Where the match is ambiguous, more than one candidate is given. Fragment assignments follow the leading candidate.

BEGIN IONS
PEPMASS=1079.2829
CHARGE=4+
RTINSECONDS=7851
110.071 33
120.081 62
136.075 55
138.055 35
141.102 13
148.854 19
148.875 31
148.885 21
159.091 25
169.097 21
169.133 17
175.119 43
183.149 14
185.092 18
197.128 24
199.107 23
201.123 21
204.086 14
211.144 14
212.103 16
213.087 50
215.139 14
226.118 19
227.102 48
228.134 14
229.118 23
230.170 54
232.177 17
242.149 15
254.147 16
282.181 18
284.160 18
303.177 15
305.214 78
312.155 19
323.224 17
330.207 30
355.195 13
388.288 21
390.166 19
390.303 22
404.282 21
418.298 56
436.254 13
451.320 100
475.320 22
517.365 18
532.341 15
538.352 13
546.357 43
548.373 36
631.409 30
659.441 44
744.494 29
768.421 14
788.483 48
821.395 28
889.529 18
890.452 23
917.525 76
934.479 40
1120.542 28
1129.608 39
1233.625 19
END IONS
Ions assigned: immonium Y (136.075) | immonium W (159.091) | y1 (175.119) | internal GAL (242.149) | y2 (303.177) | cleaved tag (305.214) | internal PDV (312.155) | internal PEY (390.166) | a1 (390.303) | b1 (418.298) | b2 (475.320) | b3 (546.357) | b4 (659.441) | b5 (788.483) | a6 (889.529) | y7 (890.452) | b6 (917.525) | y9 (1120.542) | b8 (1129.608) | y10 (1233.625)
Interpretation: (+304.21)-LGALEEPDVTGQLADLPEYYSWAEELTETQNMIQR 90%
Formula: C184[13C]7H294N44[15N]2O65S
Mass error: +0.3 ppm
Matched intensity: 39%
Bond coverage: 12 of 34
Measured neutral mass: 4313.102 Da

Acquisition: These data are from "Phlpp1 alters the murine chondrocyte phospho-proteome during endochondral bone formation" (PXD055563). Organism(s): Mus musculus. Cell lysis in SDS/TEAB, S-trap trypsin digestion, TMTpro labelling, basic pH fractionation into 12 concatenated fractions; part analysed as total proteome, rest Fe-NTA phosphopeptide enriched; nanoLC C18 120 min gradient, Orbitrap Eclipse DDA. Sample details: material: chondrocytes; extract: total protein (unenriched); fraction: 08. Digestion of the proteins employed trypsin.